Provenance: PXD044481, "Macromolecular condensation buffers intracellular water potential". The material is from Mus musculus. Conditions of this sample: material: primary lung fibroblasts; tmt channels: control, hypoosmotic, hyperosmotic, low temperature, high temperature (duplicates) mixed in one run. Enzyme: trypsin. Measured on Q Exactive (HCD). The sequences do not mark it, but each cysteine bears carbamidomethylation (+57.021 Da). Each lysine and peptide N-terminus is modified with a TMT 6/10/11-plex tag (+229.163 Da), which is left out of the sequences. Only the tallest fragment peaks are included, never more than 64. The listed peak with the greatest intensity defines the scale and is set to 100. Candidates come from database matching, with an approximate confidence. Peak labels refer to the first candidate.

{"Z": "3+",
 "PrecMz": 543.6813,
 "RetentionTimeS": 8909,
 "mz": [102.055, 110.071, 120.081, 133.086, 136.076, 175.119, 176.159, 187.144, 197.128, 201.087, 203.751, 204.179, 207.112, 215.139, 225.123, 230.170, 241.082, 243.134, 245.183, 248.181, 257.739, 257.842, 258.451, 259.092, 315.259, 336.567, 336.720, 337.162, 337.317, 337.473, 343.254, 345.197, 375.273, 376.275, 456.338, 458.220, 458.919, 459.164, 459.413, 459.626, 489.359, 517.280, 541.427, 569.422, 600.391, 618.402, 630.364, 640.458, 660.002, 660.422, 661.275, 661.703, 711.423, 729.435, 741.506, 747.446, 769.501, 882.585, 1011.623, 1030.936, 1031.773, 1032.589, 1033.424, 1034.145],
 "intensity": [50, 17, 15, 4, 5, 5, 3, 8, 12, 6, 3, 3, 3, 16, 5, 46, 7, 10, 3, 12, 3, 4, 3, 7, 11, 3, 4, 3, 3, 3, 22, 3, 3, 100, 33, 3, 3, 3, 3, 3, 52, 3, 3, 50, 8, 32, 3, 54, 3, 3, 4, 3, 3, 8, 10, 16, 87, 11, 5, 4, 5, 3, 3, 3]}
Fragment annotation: 376.275 y1 +K | 489.359 y2 +L | 245.183 y2 2+ | 618.402 y3 +Q[Deamidated] | 747.446 y4 +E | 343.254 b1 +I | 456.338 b2 +L | 569.422 b3 +L | 640.458 b4 +A | 769.501 b5 +E | 882.585 b6 +L | 1011.623 b7 +E | 600.391 y3-H2O | 729.435 y4-H2O | 315.259 a1 | 541.427 a3 | 741.506 a5 | 201.087 AE internal | 215.139 EL-CO internal | 225.123 EL-H2O internal | 241.082 EQ[Deamidated]-H2O internal | 243.134 EL internal | 259.092 EQ[Deamidated] internal | 102.055 E immonium | 230.170 whole tag
Putative peptide: ILLAELEQ[Deamidated]LK
Certainty: secure
PTMs: deamidation on Q8 | Share of listed intensity explained: 79% | Cleavages seen: 9 of 9 | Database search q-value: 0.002 | Protein match: Vimentin (Vim, P20152) | Taxon: Mus musculus | Neutral mass: 1628.022 Da